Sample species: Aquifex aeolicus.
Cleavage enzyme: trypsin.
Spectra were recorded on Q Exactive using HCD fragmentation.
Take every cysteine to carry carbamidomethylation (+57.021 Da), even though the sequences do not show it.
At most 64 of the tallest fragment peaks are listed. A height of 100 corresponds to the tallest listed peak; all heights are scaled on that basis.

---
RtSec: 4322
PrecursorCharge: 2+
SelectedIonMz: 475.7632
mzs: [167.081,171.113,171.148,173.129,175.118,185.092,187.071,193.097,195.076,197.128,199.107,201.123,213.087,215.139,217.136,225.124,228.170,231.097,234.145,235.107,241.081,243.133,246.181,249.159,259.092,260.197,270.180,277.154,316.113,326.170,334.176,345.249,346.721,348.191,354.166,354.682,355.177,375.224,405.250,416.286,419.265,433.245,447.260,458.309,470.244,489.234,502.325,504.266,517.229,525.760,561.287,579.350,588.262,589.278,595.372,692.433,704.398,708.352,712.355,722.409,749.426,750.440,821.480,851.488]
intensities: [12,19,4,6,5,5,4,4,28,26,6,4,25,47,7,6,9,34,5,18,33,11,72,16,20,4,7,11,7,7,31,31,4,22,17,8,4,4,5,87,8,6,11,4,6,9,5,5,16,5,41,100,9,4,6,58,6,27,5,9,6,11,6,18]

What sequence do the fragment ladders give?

The precursor sits at m/z 475.7632 with charge 2+, so the neutral mass is 949.512 Da.

y ions in order from the C-terminus, measured from water plus a proton (19.018):
y2 246.181: +227.163 = a gap that fits K + V (order open)
y3 345.249: +99.068 = V
y4 416.286: +71.037 = A
y5 579.350: +163.064 = Y
y6 692.433: +113.083 = L/I
y7 821.480: +129.047 = E
From the last y ion to the whole peptide (MH+): 129.04 = E

That gives EELYAV<227.163>; these steps do not settle the rest. I and L are not distinguished.

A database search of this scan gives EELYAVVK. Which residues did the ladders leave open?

VK accounts for the 227.163 gap (calc. 227.163).
Peptide mass: 949.512 Da (calculated).

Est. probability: 99%
Ion assignments: 171.11 internal AV | 215.14 internal EL-CO | 225.12 internal EL-H2O | 228.17 y2-H2O | 231.10 a2 | 235.11 internal YA | 241.08 b2-H2O | 243.13 internal EL | 246.18 y2 | 249.16 internal LY-CO | 259.09 b2 | 270.18 internal AVV | 277.15 internal LY | 334.18 internal YAV | 345.25 y3 | 346.72 y6^2 | 348.19 internal LYA | 354.17 b3-H2O | 416.29 y4 | 433.25 internal YAVV | 447.26 internal LYAV | 517.23 b4-H2O | 579.35 y5 | 588.26 b5-H2O | 692.43 y6 | 821.48 y7